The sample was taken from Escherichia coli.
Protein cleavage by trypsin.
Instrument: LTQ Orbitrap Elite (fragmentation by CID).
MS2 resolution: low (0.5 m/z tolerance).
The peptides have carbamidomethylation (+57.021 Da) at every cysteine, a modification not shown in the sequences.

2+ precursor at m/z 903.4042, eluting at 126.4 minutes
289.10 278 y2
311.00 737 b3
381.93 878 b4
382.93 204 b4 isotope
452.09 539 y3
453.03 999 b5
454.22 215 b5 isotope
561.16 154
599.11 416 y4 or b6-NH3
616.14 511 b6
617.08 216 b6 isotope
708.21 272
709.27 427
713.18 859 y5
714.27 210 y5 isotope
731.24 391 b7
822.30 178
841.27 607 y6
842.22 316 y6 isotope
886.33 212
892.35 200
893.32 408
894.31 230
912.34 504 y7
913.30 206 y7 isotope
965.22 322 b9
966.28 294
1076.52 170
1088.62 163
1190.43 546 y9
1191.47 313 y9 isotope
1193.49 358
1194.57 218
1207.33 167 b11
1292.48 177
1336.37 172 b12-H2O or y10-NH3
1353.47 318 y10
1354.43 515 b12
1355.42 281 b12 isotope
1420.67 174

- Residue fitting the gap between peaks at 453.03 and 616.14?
  Observed difference: 163.11. Matching residue: tyrosine (Y). Residue mass: 163.06.

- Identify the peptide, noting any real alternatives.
  1) (pyro)-QAQAAYDYAQNFYNR, probability 99%

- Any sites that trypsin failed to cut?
  No site was missed.

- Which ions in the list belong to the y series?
  y2, y3, y5, y6, y7, y9 and y10.

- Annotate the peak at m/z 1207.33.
  The annotation at m/z 1207.33 is b11, which stands for the first 11 residues (QAQAAYDYAQN), charge 1+.